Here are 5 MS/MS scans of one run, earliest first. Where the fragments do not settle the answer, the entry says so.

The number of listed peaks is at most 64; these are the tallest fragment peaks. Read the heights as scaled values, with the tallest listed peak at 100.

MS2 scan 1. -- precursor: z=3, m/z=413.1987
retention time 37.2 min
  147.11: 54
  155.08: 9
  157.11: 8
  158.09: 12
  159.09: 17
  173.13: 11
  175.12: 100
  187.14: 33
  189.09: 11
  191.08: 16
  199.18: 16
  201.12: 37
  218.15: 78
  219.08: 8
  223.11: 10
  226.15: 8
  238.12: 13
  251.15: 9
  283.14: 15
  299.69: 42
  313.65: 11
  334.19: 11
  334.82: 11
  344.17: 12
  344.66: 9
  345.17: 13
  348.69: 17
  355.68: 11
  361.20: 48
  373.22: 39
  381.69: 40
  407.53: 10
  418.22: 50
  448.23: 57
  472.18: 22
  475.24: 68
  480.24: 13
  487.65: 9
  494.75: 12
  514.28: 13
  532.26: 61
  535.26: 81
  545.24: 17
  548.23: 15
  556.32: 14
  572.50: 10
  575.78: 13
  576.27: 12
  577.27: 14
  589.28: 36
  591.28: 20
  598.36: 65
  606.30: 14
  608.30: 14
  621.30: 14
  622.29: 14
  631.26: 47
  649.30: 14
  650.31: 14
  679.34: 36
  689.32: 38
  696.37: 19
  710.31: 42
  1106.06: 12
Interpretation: SYR(me)GGGGGGGGWR, 85%; alternatively none of these, 15%
PTMs: methylation on R3
Residues the ladder does not order: Y2-G5
Identified fragments: 157.11 -> y1-H2O; 158.09 -> y1-NH3; 159.09 -> imm(W); 175.12 -> y1; 223.11 -> a2; 238.12 -> y4++; 344.17 -> y2-NH3; 344.66 -> b8-H2O++; 361.20 -> y2; 418.22 -> y3; 448.23 -> int YR(me)GG; 475.24 -> y4; 532.26 -> y5; 535.26 -> b5; 575.78 -> y12++; 589.28 -> y6; 649.30 -> b7

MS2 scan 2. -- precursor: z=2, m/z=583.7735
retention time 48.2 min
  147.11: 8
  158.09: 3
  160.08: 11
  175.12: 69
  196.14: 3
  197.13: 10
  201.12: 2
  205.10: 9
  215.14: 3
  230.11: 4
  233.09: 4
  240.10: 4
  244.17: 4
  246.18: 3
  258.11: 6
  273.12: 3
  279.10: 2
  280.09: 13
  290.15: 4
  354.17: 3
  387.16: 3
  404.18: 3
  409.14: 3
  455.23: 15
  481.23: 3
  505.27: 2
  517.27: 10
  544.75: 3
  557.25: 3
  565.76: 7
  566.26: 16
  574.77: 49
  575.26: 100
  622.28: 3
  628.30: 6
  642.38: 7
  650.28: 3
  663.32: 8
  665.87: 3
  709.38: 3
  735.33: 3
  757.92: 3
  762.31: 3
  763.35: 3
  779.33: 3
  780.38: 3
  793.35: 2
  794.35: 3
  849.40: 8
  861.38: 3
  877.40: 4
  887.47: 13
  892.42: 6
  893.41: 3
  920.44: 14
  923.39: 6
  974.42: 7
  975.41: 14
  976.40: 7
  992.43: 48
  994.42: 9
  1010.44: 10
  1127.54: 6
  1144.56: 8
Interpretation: QELQELNDR, carrying a sodium ion in place of a proton (+21.982 Da) at an undetermined site, 90%
Identified fragments: 158.09 -> y1-NH3; 175.12 -> y1; 230.11 -> int QE-CO; 240.10 -> int QE-H2O; 258.11 -> int QE; 273.12 -> y2-NH3; 280.09 -> b2; 290.15 -> y2; 387.16 -> y3-NH3; 404.18 -> y3; 517.27 -> y4; 574.77 -> precursor-H2O++; 575.26 -> precursor-NH3++; 622.28 -> a5; 628.30 -> y5-H2O; 650.28 -> b5; 763.35 -> b6; 877.40 -> b7; 887.47 -> y7; 974.42 -> b8-H2O; 975.41 -> b8-NH3; 992.43 -> b8

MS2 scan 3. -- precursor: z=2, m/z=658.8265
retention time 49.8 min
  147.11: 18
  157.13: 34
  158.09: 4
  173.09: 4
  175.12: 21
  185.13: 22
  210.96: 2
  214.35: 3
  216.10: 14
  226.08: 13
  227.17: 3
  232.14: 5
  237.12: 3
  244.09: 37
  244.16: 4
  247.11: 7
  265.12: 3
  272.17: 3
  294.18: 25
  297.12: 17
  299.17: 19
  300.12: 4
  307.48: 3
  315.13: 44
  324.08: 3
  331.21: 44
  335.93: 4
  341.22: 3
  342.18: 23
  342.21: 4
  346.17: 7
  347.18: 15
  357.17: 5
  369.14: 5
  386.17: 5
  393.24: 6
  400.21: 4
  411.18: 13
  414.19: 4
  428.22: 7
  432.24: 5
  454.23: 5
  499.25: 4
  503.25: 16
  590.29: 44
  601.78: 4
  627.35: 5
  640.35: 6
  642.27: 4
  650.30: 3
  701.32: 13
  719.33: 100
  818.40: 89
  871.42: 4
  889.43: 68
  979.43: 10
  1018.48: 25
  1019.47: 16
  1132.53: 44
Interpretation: AINEAVESGDVGR, 99%
PTMs: none
Residues the ladder does not order: A1-I2
Identified fragments: 157.13 -> a2; 158.09 -> y1-NH3; 175.12 -> y1; 185.13 -> b2; 216.10 -> int NE-CO; 226.08 -> int NE-H2O; 232.14 -> y2; 244.09 -> int NE; 297.12 -> int NEA-H2O; 299.17 -> b3; 315.13 -> int NEA; 331.21 -> y3; 400.21 -> a4; 411.18 -> b4-NH3; 428.22 -> b4; 499.25 -> b5; 503.25 -> y5; 590.29 -> y6; 701.32 -> y7-H2O; 719.33 -> y7; 818.40 -> y8; 871.42 -> b9; 889.43 -> y9; 1018.48 -> y10; 1132.53 -> y11

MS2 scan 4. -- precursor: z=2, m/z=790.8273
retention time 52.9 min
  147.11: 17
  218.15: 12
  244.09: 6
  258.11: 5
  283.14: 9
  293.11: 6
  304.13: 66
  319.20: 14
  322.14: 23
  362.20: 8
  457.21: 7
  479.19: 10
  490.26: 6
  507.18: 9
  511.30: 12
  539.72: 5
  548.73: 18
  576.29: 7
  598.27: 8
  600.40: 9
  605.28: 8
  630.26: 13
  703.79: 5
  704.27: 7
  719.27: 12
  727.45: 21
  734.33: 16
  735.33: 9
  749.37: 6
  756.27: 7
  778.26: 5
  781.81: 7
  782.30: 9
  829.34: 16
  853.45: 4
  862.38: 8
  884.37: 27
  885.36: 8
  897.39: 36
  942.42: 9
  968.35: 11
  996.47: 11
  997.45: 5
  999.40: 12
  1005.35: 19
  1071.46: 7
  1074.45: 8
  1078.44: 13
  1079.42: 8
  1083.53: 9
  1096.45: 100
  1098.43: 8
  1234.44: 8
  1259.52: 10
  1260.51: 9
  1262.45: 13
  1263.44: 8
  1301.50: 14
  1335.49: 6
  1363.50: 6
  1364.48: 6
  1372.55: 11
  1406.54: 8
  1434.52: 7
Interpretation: SSFYPDGGGDQETAK plus a sodium ion in place of a proton (+21.982 Da), site not determined, 90%
Identified fragments: 147.11 -> y1; 218.15 -> y2; 244.09 -> int DQ; 258.11 -> int QE; 304.13 -> b3-H2O; 319.20 -> y3; 322.14 -> b3; 539.72 -> y11-H2O++; 548.73 -> y11++; 630.26 -> y12++; 703.79 -> y13++; 719.27 -> b6; 999.40 -> y10; 1005.35 -> b10; 1078.44 -> y11-H2O; 1079.42 -> y11-NH3; 1096.45 -> y11; 1262.45 -> b12; 1363.50 -> b13

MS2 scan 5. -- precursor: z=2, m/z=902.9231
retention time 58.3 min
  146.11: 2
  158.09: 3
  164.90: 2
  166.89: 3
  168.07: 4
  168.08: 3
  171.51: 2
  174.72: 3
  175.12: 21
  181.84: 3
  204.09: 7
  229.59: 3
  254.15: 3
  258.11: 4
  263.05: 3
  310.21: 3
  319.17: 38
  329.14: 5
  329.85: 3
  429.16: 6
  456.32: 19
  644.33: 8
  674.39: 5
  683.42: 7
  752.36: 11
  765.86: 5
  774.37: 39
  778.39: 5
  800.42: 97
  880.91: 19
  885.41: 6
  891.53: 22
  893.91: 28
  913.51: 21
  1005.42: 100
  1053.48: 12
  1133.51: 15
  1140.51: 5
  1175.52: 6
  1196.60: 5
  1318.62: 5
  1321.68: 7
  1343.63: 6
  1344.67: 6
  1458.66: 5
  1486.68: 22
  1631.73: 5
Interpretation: no confident match

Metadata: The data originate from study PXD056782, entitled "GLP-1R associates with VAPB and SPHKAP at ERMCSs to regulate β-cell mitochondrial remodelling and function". This sample is of Rattus norvegicus origin. Experimental condition: material: beta cell line (insulinoma cells); extract: anti-FLAG co-immunoprecipitate, on-bead tryptic digest. Peptides were produced with trypsin as the protease. Acquired on Q Exactive with HCD.